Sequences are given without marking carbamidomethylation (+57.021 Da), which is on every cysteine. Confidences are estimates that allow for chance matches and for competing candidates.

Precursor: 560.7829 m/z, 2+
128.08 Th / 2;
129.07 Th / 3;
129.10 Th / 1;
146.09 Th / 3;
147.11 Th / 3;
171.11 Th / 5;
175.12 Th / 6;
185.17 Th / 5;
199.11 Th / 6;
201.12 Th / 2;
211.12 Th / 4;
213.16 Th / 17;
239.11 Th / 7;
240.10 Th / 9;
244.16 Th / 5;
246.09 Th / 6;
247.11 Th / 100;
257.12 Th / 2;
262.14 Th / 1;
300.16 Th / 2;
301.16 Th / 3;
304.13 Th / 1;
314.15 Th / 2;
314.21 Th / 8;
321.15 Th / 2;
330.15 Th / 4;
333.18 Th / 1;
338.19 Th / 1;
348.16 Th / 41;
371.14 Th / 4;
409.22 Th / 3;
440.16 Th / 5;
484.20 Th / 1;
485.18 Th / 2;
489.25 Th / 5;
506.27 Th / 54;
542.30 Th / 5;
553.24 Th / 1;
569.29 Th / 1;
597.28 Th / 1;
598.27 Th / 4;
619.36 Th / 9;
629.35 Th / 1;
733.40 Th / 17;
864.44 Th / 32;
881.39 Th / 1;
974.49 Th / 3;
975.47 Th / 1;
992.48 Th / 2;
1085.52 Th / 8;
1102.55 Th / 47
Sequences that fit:
- QQMNIPAYR (0.99)
Molecular formula: C48H77N15O14S | Theoretical neutral mass: 1119.5495 Da | Error: +1.5 ppm | Matched intensity: 35% | Bond coverage: 7 of 8 | Protein: Protein misato (LOC113502532, A0A7E5WIH3) | Neutral mass: 1119.551 Da | Residues the ladder does not order: none
Fragment assignments:
175.12	y1
239.11	b2-18
240.10	b2-17
257.12	b2
321.15	y2-17
338.19	y2
371.14	b3-17
409.22	y3
484.20	b4-18
485.18	b4-17
489.25	y4-17
506.27	y4
597.28	b5-18
598.27	b5-17
619.36	y5
733.40	y6
864.44	y7
975.47	y8-17

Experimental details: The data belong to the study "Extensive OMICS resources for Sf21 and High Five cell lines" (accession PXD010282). Species listed for the study: Spodoptera frugiperda and Trichoplusia ni. Digestion: trypsin. Note that fragments of known charge are reported as if singly charged.